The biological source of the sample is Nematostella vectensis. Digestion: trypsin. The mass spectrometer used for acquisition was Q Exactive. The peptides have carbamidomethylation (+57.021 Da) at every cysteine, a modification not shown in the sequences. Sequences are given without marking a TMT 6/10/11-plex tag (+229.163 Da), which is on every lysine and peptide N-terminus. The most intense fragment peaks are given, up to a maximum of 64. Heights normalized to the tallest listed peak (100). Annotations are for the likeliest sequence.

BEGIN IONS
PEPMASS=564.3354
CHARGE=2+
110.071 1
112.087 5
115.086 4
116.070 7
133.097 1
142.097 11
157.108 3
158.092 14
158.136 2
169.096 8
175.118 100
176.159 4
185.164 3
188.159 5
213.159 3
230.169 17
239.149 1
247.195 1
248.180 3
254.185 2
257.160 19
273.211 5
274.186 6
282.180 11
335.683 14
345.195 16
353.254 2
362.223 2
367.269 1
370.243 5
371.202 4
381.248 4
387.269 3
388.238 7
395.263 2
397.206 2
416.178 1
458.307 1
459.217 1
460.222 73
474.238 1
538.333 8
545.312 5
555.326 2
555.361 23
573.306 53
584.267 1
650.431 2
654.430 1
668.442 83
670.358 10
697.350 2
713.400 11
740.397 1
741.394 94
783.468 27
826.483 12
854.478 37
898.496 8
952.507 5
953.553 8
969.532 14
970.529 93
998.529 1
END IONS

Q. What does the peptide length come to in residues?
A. The peptide is 8 residues long.

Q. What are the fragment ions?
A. imm. R-NH3 (112.09), y1-H2O (157.11), y1-NH3 (158.09), int(PA) (169.10), y1 (175.12), int(IV-CO) (185.16), int(IV) (213.16), intact tag (230.17), y2-NH3 (257.16), y2 (274.19), int(LPA) (282.18), b1 (345.20), y3-NH3 (370.24), int(PAIV) (381.25), y3 (387.27), int(LPAI) (395.26), int(DLPA) (397.21), y4 (458.31), b2 (460.22), y5-NH3 (538.33), a3 (545.31), prec-H2O++ (555.33), y5 (555.36), b3 (573.31), y6 (668.44), b4 (670.36), a5 (713.40), b5 (741.39), y7 (783.47), a6 (826.48), b6 (854.48), b7 (953.55)

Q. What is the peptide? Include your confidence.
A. DDLPAIVR
Confidence in the match: 99%